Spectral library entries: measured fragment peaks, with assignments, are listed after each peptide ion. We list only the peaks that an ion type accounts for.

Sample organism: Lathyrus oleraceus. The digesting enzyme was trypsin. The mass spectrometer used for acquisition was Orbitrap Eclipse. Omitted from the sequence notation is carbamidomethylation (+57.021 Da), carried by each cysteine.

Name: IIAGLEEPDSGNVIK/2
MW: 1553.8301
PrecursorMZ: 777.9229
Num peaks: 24
147.1129 4 y1
199.1804 57 a2
227.1754 29 b2
242.1498 16 int IAG
243.1336 4 int LE
259.0943 4 int EE
298.2132 7 b3
327.2389 13 a4
355.2345 26 b4
371.1937 10 int AGLE
471.1857 5 int PDSGN
530.3336 5 y5
570.2496 8 int PDSGNV
617.3633 16 y6
726.4030 5 b7
732.3824 5 y7
829.4432 100 y8
940.4794 9 y9-H2O
958.4850 34 y9
1069.5085 10 y10-H2O
1087.5284 48 y10
1200.6074 10 y11
1257.6337 30 y12
1328.6718 47 y13
Confidence in the match: 99%

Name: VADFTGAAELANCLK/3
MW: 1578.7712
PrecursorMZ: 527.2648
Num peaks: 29
102.0547 7 imm(E)
120.0806 11 imm(F)
143.1177 10 a2
147.1126 7 y1
171.1126 6 b2
173.0920 5 int AE-CO
201.0869 10 int AE
249.1234 7 int FT
260.1969 7 y2
275.0812 6 int NC
286.1400 8 b3
346.1193 12 int ANC
420.2279 18 y3
459.2059 5 int LANC
517.2441 9 y4-NH3
534.2708 43 y4
573.2674 5 b6-H2O
588.2792 7 y5-NH3
591.2780 14 b6
605.3083 100 y5
644.3047 9 b7-H2O
662.3151 19 b7
715.3387 7 b8-H2O
718.3927 67 y6
733.3527 10 b8
829.4243 13 y7-H2O
847.4352 31 y7
862.3943 11 b9
918.4718 17 y8
Confidence in the match: 99%